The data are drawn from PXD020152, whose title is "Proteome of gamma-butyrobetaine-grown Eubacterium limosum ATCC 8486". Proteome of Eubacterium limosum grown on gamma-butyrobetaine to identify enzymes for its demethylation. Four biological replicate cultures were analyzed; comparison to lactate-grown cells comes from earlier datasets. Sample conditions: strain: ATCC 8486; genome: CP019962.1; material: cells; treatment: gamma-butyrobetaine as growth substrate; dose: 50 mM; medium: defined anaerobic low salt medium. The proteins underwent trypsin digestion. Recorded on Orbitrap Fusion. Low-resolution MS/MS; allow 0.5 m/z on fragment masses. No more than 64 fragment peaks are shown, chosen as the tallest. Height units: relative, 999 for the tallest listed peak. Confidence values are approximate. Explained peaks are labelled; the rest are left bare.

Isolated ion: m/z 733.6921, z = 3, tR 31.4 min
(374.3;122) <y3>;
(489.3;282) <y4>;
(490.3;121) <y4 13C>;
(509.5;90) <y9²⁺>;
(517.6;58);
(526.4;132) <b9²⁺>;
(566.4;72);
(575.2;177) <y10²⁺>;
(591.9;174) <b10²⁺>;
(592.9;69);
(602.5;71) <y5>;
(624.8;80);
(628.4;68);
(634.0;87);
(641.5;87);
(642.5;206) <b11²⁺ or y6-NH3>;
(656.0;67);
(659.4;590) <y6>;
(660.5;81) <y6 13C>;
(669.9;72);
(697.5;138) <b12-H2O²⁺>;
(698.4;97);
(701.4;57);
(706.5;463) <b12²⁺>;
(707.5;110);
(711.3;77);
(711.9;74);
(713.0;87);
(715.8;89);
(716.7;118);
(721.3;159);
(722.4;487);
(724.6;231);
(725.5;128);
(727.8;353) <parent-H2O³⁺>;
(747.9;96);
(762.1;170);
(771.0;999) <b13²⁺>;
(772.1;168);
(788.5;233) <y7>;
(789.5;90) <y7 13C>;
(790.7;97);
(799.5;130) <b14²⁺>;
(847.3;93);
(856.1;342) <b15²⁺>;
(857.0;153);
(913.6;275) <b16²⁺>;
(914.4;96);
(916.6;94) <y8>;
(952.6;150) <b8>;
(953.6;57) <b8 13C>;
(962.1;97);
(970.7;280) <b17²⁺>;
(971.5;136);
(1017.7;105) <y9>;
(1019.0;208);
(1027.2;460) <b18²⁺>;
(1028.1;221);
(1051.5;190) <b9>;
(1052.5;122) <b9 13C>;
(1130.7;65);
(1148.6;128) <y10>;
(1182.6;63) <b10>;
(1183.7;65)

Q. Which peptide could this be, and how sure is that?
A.
- TDHLNEELVMTQEGLDNLK	0.99

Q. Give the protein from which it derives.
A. Transcription elongation factor GreA (greA, A0AAC9QTA2), residues 2 to 20.

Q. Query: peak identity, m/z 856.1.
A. The peak at m/z 856.1 is b15²⁺: the first 15 residues (TDHLNEELVMTQEGL), charge 2+.

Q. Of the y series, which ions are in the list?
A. y3, y4, y5, y6, y7, y8, y9 and y10.

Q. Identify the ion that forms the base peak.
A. The peak at m/z 771.0 is the ion b13²⁺, which here means the first 13 residues (TDHLNEELVMTQE), charge 2+.